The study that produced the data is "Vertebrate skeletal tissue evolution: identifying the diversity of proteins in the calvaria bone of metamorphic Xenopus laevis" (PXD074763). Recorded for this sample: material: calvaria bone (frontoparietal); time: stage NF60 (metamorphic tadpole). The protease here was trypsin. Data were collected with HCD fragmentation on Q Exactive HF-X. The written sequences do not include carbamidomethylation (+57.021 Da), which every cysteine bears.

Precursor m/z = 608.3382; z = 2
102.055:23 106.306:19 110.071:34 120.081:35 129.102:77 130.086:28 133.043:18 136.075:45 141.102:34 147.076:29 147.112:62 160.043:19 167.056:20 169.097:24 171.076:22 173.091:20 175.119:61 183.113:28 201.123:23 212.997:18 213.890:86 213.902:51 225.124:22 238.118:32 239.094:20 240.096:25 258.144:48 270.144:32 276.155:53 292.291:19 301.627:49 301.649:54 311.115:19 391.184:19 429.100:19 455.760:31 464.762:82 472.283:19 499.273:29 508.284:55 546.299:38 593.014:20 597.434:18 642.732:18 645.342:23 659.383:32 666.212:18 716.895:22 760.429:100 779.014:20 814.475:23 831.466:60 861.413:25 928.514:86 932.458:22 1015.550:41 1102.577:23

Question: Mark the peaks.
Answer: {"546.299": "y5", "659.383": "y6 +L", "760.429": "y7 +T", "831.466": "y8 +A", "928.514": "y9 +P", "464.762": "y9^2+", "1015.550": "y10 +S", "508.284": "y10^2+", "1102.577": "y11 +S", "201.123": "b2 +LS", "455.760": "y9-H2O^2+", "499.273": "y10-H2O^2+", "183.113": "b2-H2O", "270.144": "b3-H2O"}

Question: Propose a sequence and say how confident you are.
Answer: LSSPATLNSRVA (99%)

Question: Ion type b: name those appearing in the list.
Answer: b2.